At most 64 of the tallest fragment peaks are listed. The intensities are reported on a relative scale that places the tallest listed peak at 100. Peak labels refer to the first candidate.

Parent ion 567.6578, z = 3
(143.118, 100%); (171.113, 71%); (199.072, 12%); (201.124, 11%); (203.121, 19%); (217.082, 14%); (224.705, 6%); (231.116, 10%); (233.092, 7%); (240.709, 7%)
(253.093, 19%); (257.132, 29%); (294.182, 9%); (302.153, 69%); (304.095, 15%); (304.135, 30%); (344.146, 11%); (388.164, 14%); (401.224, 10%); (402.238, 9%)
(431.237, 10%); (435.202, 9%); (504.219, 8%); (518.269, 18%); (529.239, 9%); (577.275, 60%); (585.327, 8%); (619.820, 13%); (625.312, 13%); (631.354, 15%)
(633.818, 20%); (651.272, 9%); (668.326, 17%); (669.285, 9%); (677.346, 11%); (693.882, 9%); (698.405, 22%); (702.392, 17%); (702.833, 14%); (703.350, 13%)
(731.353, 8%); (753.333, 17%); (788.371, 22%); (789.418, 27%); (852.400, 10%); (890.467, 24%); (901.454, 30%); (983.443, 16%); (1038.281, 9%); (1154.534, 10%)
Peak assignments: 294.182 y2 +FK; 431.237 y3 +H; 518.269 y4 +S; 631.354 y5 +I; 702.392 y6 +A; 789.418 y7 +S; 890.467 y8 +T; 585.327 b5; 698.405 b6 +L
What it could be:
1. LKVDELITSAISHFK	99%
PTMs: none
Molecular formula: C78H129N19O23
Matched intensity: 16%
Bonds covered: 9 of 14
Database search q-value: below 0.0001
Protein match: Interferon-induced protein with tetratricopeptide repeats 5 (IFIT5, Q17QZ9)
Observed mass: 1699.952 Da
Residues the ladder does not order: L1-E5, F14-K15

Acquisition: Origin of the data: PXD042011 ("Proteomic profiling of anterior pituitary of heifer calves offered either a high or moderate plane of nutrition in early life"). The biological material was derived from Bos taurus. Recorded for this sample: material: anterior pituitary; treatment: high plane of nutrition; time: 21 weeks of age. The digestion used trypsin. MS instrument: Q Exactive HF | fragmentation: HCD.